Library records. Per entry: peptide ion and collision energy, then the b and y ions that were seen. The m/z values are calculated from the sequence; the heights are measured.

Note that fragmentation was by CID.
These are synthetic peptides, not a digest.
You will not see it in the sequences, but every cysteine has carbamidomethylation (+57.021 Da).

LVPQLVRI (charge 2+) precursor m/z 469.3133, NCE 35
(213.1598 50) [b2] | (363.2371 999) [y6^2] | (403.7660 30) [b7^2] | (725.4669 130) [y6]

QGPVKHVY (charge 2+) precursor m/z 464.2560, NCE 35
(182.0812 291) [y1] | (186.0873 62) [b2] | (281.1496 603) [y2] | (324.1848 42) [b6^2]
(371.7159 187) [y6^2] | (373.7190 999) [b7^2] | (382.2085 42) [b4] | (400.2267 166) [y7^2]
(418.2085 354) [y3] | (510.3035 42) [b5] | (546.3035 270) [y4] | (647.3624 125) [b6]
(742.4246 187) [y6] | (746.4308 104) [b7]

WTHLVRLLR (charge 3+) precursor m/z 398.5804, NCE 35
(175.1190 20) [y1] | (279.1977 30) [y4^2] | (288.2030 130) [y2] | (328.7319 130) [y5^2]
(385.2740 160) [y6^2] | (425.1932 30) [b3] | (453.7690 999) [b7^2] | (504.3273 589) [y8^2]
(510.3111 30) [b8^2] | (538.2772 20) [b4] | (557.3882 30) [y4]

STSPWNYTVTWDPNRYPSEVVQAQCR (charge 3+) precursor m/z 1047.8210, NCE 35
(463.2082 20) [y3] | (534.2453 40) [y4] | (587.2877 30) [y10^2] | (662.3039 81) [y5]
(673.2940 20) [b6] | (746.8699 30) [y12^2] | (761.3723 101) [y6] | (803.8914 20) [y13^2]
(836.3574 50) [b7] | (852.4177 999) [y14^2] | (860.4407 71) [y7] | (903.4157 30) [b15^2]
(909.9312 474) [y15^2] | (937.4050 20) [b8] | (984.9474 605) [b16^2] | (989.4833 40) [y8]
(1002.9709 151) [y16^2] | (1033.4738 30) [b17^2] | (1036.4734 111) [b9] | (1053.4948 81) [y17^2]
(1076.5153 20) [y9] | (1076.9897 20) [b18^2] | (1103.0289 262) [y18^2] | (1137.5211 40) [b10]
(1141.5111 40) [b19^2] | (1153.5527 514) [y19^2] | (1173.5681 222) [y10] | (1191.0453 30) [b20^2]
(1235.0845 272) [y20^2] | (1240.5795 40) [b21^2] | (1292.1058 303) [y21^2] | (1304.6088 40) [b22^2]
(1323.6005 30) [b11] | (1336.6315 50) [y11] | (1385.1455 81) [y22^2] | (1404.1566 20) [b24^2]
(1433.6719 283) [y23^2] | (1438.6273 91) [b12] | (1477.1880 111) [y24^2]

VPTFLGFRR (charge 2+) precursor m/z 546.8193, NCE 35
(175.1190 150) [y1] | (197.1284 30) [b2] | (298.1761 30) [b3] | (324.7007 20) [y5^2]
(331.2201 10) [y2] | (398.2348 100) [y6^2] | (445.2445 50) [b4] | (448.7587 150) [y7^2]
(459.7634 90) [b8^2] | (478.2885 30) [y3] | (497.2851 999) [y8^2] | (535.3099 160) [y4]
(558.3286 30) [b5] | (615.3501 20) [b6] | (648.3940 90) [y5] | (762.4185 10) [b7]
(795.4624 60) [y6] | (896.5101 70) [y7] | (918.5196 270) [b8] | (993.5629 20) [y8]

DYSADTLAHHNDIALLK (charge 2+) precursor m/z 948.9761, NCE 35
(366.1296 25) [b3] | (373.2809 87) [y3] | (437.1667 37) [b4] | (444.3181 137) [y4]
(487.7143 25) [b9^2] | (530.7985 37) [y9^2] | (552.1936 50) [b5] | (557.4021 362) [y5]
(566.3171 25) [y10^2] | (613.2653 25) [b11^2] | (622.8591 25) [y11^2] | (653.2413 87) [b6]
(670.7787 237) [b12^2] | (672.4291 87) [y6] | (673.3830 287) [y12^2] | (727.3207 212) [b13^2]
(730.8964 125) [y13^2] | (762.8393 874) [b14^2] | (766.3254 250) [b7] | (786.4720 237) [y7]
(809.9310 325) [y15^2] | (819.3813 774) [b15^2] | (837.3625 112) [b8] | (875.9234 749) [b16^2]
(891.4626 999) [y16^2] | (923.5309 575) [y8] | (974.4214 262) [b9] | (1060.5898 662) [y9]
(1111.4803 175) [b10] | (1131.6270 537) [y10] | (1225.5232 100) [b11] | (1244.7109 137) [y11]
(1340.5502 387) [b12] | (1345.7587 75) [y12] | (1453.6343 150) [b13] | (1460.7856 50) [y13]
(1524.6714 137) [b14] | (1637.7554 137) [b15] | (1750.8395 37) [b16]

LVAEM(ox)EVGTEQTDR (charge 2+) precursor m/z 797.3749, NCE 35
(290.1459 20) [y2] | (391.1936 100) [y3] | (413.2395 30) [b4] | (519.2521 170) [y4]
(560.2748 60) [b5] | (591.2588 80) [y10^2] | (648.2947 210) [y5] | (655.7801 90) [y11^2]
(689.3174 240) [b6] | (691.2986 500) [y12^2] | (740.8328 40) [y13^2] | (749.3424 200) [y6]
(788.3859 999) [b7] | (806.3639 999) [y7] | (845.4073 90) [b8] | (905.4323 350) [y8]
(946.4550 80) [b9] | (1034.4749 180) [y9] | (1075.4976 80) [b10] | (1181.5103 160) [y10]
(1203.5562 70) [b11] | (1304.6039 40) [b12] | (1310.5529 60) [y11] | (1381.5900 140) [y12]
(1419.6309 40) [b13]